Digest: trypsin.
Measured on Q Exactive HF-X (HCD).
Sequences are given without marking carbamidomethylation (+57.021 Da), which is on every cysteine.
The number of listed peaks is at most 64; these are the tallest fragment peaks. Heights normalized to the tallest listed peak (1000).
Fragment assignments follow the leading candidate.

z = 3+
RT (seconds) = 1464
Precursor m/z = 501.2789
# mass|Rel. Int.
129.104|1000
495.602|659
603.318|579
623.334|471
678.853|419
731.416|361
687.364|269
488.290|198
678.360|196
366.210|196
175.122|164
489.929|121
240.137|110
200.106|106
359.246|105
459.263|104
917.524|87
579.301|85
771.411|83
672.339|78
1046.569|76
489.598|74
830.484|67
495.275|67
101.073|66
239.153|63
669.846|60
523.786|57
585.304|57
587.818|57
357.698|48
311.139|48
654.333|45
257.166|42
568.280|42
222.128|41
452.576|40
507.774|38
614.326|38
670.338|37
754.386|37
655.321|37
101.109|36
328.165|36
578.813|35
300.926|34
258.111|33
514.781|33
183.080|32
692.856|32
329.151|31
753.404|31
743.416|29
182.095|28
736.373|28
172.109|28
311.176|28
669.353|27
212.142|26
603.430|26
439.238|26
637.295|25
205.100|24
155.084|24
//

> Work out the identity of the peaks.
101.073 imm. Q; 101.109 a1+; 172.109 int(QA-CO); 175.122 y1+; 200.106 int(QA); 239.153 b2-H2O+; 240.137 b2-NH3+; 257.166 b2+; 258.111 int(QE); 311.139 int(AQE-H2O); 311.176 b3-NH3+; 328.165 b6-NH3++; 329.151 int(AQE); 357.698 y6-NH3++; 359.246 y3+; 366.210 y6++; 439.238 b4-NH3+; 459.263 y8++; 488.290 y4+; 495.275 p-H2O+++; 495.602 p-NH3+++; 507.774 b9++; 514.781 y9-H2O++; 523.786 y9++; 568.280 b5-NH3+; 578.813 y10-H2O++; 579.301 y10-NH3++; 585.304 b5+; 587.818 y10++; 603.318 y5+; 614.326 y11-H2O++; 623.334 y11++; 654.333 b6-H2O+; 655.321 b6-NH3+; 672.339 b6+; 678.360 y12-H2O++; 678.853 y12-NH3++; 687.364 y12++; 731.416 y6+; 743.416 a7+; 753.404 b7-H2O+; 754.386 b7-NH3+; 771.411 b7+; 830.484 y7+; 917.524 y8+; 1046.569 y9+

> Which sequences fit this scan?
KQAQESVKDEAIR, secure